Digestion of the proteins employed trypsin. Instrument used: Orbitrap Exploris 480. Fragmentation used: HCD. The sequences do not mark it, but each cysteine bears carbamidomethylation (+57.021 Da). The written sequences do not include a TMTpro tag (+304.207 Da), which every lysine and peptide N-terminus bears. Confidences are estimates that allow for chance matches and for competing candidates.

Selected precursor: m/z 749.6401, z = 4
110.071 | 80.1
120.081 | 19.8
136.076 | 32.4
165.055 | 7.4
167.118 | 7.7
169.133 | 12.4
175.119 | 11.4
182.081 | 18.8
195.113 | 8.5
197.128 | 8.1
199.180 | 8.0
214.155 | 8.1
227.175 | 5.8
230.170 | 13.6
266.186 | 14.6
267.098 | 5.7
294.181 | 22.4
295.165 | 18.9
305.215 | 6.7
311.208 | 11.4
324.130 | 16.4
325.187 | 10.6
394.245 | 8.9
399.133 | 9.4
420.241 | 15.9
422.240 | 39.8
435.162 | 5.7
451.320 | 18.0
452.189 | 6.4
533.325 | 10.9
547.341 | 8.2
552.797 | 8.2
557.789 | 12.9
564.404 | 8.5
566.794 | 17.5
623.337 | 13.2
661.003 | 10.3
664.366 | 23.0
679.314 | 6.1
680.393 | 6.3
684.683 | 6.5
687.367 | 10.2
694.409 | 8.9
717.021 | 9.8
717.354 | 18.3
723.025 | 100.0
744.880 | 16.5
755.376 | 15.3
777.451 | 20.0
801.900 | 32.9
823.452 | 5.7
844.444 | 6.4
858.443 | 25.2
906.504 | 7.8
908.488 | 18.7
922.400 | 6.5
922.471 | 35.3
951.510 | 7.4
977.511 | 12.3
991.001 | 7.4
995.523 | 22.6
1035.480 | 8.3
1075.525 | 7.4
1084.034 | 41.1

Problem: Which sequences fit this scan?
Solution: DLMLMSHLQDNIQHADPPVQILY
Probability: 99%

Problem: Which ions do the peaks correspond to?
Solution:
110.07 → H immonium
136.08 → Y immonium
167.12 → internal PP-CO
169.13 → internal PV-CO
182.08 → y1
195.11 → internal PP
197.13 → internal PV
199.18 → internal IL-CO
227.18 → internal IL
294.18 → internal PPV
295.17 → y2
305.22 → tag ion
324.13 → internal HAD
325.19 → internal PVQ
420.24 → b1
422.24 → internal PPVQ
452.19 → internal QHAD
533.33 → b2
557.79 → b7-H2O 2+
566.79 → b7 2+
623.34 → b8 2+
661.00 → b14 3+
664.37 → b3
684.68 → b15 3+
687.37 → b9 2+
723.03 → b16 3+
744.88 → b10 2+
755.38 → b17 3+
777.45 → b4
801.90 → b11 2+
858.44 → b12 2+
908.49 → b5
922.47 → b13 2+
977.51 → b6-H2O
991.00 → b14 2+
995.52 → b6
1075.53 → b16-NH3 2+
1084.03 → b16 2+